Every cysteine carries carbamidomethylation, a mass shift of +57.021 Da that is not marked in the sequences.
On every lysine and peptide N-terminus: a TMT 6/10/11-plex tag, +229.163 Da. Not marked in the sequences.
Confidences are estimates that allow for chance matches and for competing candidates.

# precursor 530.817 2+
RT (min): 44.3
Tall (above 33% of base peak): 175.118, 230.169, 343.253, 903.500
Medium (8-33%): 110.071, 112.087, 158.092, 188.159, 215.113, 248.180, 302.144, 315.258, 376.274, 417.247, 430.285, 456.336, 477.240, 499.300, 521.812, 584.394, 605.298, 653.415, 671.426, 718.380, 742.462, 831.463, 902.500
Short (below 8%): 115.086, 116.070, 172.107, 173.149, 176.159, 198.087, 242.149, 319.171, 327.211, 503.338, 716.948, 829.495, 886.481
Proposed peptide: LLQSASGR
Conf.: 99%
Calculated monoisotopic mass: 1059.6239 Da
Share of listed intensity explained: 67%
Protein: Midasin (Mdn1, A2ANY6)
Fragment ions: 112.087 R-NH3 immonium; 158.092 y(1)-NH3; 175.118 y(1); 215.113 y(2)-NH3; 230.169 intact tag; 242.149 internal LQ; 302.144 y(3)-NH3; 315.258 a(1); 319.171 y(3); 343.253 b(1); 456.336 b(2); 477.240 y(5); 521.812 prec-H2O²⁺; 584.394 b(3); 605.298 y(6); 653.415 b(4)-H2O; 671.426 b(4); 718.380 y(7); 742.462 b(5); 829.495 b(6)

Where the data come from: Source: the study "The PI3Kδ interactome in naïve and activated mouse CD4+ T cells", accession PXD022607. The material is from Mus musculus. Conditions of this sample: material: CD4+ T cell blasts; extract: streptavidin affinity purification; mixed: p110δ-AviTag vs control pull-down, unstimulated vs TCR-stimulated. The digesting enzyme was trypsin. For these measurements the instrument was Q Exactive Plus and fragmentation was done by HCD.